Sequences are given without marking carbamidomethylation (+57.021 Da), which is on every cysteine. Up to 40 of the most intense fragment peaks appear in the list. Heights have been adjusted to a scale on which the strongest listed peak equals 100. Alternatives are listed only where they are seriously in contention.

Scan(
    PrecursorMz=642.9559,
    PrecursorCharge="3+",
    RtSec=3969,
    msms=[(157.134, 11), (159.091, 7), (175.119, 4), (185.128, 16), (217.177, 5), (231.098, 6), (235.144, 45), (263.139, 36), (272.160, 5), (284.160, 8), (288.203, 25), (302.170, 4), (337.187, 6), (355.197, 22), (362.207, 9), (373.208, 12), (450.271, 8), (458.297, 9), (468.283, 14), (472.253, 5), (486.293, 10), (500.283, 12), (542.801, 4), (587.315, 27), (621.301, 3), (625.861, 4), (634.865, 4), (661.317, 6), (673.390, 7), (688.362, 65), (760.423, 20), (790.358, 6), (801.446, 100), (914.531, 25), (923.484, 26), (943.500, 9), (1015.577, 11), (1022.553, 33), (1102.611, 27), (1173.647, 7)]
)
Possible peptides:
#1 CEVLQYSAWEAQDAEK (tentative, 60%)
Neutral mass: 1925.846 Da
Ions assigned: 661.32 is y6, 790.36 is y7, 159.09 is W immonium
Probable co-eluting peptide: IASTILTSPDLR/2 at m/z 643.87, with 175.12 is y1, 185.13 is b2, 272.16 is b3, 288.20 is y2, 373.21 is b4, 486.29 is b5, 500.28 is y4, 587.32 is y5, 688.36 is y6, 801.45 is y7, 914.53 is y8, 1015.58 is y9, 1102.61 is y10, 1173.65 is y11

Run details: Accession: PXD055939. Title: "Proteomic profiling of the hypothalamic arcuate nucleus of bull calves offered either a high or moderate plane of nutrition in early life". Sample organism: Bos taurus. Conditions of this sample: material: hypothalamic arcuate nucleus. The digest was prepared with trypsin. Instrument = Q Exactive HF; fragmentation = HCD.